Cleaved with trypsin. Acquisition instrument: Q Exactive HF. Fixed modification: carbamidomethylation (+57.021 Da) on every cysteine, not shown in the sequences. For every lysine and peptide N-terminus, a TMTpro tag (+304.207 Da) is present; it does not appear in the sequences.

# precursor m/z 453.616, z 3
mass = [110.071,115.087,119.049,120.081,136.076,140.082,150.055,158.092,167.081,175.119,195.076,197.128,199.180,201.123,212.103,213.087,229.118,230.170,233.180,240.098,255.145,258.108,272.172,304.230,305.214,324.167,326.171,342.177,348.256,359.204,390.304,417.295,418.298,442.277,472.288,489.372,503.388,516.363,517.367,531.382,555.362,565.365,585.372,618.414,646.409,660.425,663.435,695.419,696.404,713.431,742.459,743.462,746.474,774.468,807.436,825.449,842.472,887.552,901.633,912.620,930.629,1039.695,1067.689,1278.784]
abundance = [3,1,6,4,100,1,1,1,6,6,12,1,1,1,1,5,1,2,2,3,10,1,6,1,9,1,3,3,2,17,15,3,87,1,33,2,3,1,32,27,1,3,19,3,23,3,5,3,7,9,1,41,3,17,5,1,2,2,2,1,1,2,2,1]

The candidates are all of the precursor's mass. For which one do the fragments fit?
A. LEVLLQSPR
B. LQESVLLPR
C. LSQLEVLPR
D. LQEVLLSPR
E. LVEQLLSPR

LVEQLLSPR, choice E.

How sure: confident, 99%
Matched peaks: 418.298 b1 | 472.288 y4 | 517.367 b2 | 646.409 b3 | 585.372 y5 | 774.468 b4 | 359.204 y3 | 390.304 a1 | 255.145 y2-NH3 | 305.214 whole tag | 713.431 y6 | 696.404 y6-NH3 | 175.119 y1 | 272.172 y2 | 240.098 EQ-H2O internal | 695.419 y6-H2O | 746.474 a4 | 342.177 y3-NH3 | 618.414 a3 | 489.372 a2 | 842.472 y7 | 887.552 b5 | 825.449 y7-NH3 | 258.108 EQ internal | 158.092 y1-NH3 | 201.123 LS internal | 229.118 VE internal